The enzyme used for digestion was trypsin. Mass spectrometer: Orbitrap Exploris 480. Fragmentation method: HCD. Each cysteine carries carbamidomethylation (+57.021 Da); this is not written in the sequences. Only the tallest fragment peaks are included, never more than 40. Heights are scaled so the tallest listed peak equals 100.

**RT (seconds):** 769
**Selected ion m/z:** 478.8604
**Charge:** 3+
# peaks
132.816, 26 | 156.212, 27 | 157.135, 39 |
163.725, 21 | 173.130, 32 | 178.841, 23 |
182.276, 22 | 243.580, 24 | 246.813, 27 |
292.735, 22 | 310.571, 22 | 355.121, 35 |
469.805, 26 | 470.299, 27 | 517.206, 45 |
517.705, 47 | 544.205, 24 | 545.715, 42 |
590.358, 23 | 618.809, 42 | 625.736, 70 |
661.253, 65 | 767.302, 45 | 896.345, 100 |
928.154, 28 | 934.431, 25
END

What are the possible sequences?
* LACGHECGGSCAR, probability 0.99

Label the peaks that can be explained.
767.302 (y7), 896.345 (y8), 517.206 (y9^2), 545.715 (y10^2), 625.736 (y11^2), 661.253 (y12^2), 157.135 (a2), 355.121 (internal CGH), 517.705 (y9^2 iso1)

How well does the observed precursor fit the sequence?
Taking 478.8606 as the calculated m/z, the error equals -0.3 ppm.

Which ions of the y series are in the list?
y7, y8, y9, y10, y11 and y12.

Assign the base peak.
m/z 896.345, ion y8, the last 8 residues (ECGGSCAR), charge 1+.

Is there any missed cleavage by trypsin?
No site was missed.